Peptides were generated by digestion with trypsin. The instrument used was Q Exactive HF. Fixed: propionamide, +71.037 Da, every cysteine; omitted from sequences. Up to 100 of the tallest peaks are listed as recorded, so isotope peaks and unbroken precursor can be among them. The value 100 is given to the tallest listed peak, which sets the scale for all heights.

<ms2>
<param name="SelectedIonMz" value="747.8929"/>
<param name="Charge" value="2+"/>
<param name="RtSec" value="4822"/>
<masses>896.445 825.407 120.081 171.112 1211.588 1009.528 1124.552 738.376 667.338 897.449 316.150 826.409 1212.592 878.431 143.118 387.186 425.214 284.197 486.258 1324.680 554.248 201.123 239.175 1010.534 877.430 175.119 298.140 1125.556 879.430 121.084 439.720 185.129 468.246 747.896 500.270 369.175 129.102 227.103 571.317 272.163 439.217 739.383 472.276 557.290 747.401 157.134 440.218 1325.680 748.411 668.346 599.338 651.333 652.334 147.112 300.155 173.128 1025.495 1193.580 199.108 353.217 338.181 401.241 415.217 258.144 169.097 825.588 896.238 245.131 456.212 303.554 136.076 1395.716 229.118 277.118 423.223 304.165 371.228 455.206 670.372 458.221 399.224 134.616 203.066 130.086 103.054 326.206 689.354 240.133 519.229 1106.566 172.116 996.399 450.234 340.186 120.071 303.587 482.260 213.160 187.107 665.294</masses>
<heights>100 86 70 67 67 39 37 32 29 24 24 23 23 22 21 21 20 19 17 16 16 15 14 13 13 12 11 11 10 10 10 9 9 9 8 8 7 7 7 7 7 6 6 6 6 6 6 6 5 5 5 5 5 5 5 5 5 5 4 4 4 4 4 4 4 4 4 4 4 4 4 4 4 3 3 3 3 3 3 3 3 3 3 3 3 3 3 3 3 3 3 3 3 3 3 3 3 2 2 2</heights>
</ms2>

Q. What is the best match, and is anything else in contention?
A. VALSDLASALESYR
Conf.: secure

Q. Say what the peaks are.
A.
136.076	imm. Y
143.118	a2
157.134	internal-AL-CO
171.112	b2
172.116	b2 M+1
173.128	internal-LS-CO
175.119	y1
185.129	internal-AL
201.123	internal-LS
203.066	internal-SD
229.118	internal-DL
284.197	b3
298.140	internal-LSD-H2O
300.155	internal-DLA
316.150	internal-LSD
338.181	y2
353.217	b4-H2O
371.228	b4
387.186	internal-ALSD
425.214	y3
439.720	y8-H2O 2+
440.218	y8-H2O 2+ M+1
468.246	b5-H2O
486.258	b5
599.338	b6
667.338	y5
668.346	y5 M+1
670.372	b7
689.354	y13-H2O 2+
738.376	y6
739.383	y6 M+1
747.896	precursor 2+
825.407	y7
826.409	y7 M+1
878.431	y8-H2O
879.430	y8-H2O M+1
896.445	y8
897.449	y8 M+1
1009.528	y9
1010.534	y9 M+1
1124.552	y10
1125.556	y10 M+1
1193.580	y11-H2O
1211.588	y11
1212.592	y11 M+1
1324.680	y12
1325.680	y12 M+1
1395.716	y13
Probably mixed in: IM(ox)QEFESDAFFPEIDFEK [z=3] - y1 147.112, y3 423.223, y5 651.333, b5 665.294, y7 877.430, b8 996.399